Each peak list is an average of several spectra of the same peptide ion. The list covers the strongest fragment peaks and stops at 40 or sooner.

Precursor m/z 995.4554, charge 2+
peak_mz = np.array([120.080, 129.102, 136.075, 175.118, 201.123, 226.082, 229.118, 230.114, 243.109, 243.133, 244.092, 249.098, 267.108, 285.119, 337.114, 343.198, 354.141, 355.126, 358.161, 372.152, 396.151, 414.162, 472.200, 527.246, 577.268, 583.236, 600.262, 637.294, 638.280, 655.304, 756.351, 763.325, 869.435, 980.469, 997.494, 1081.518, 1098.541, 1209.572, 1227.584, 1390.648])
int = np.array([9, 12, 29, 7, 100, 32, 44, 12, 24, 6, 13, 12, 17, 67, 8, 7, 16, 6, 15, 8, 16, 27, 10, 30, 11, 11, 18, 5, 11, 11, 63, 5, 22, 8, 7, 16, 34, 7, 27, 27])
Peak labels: 285.119 -> y2 +HE, 414.162 -> y3 +E, 527.246 -> y4 +I, 655.304 -> y5 +Q, 756.351 -> y6 +T, 869.435 -> y7 +I, 997.494 -> y8 +Q, 1098.541 -> y9 +T, 1227.584 -> y10 +E, 1390.648 -> y11 +Y, 229.118 -> b2 +DI, 358.161 -> b3 +E, 472.200 -> b4 +N, 600.262 -> b5 +Q, 763.325 -> b6 +Y, 267.108 -> y2-H2O, 396.151 -> y3-H2O, 637.294 -> y5-H2O, 638.280 -> y5-NH3, 980.469 -> y8-NH3, 1081.518 -> y9-NH3, 1209.572 -> y10-H2O, 583.236 -> b5-NH3, 201.123 -> a2, 226.082 -> internal-EN-H2O, 230.114 -> internal-TQ, 243.109 -> internal-NQ, 243.133 -> internal-IE, 244.092 -> internal-EN, 343.198 -> internal-TQI, 354.141 -> internal-ENQ-H2O, 372.152 -> internal-ENQ, 136.075 -> imm(Y)
Candidate: DIENQYETQITQIEHE - 0.99
Chemical formula: C84H128N22O34
Theoretical neutral mass: 1988.8963 Da
Organism: Homo sapiens
Order not shown by the fragments: D1-I2, H15-E16

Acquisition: Organism of origin: Homo sapiens. Fragmentation method: HCD.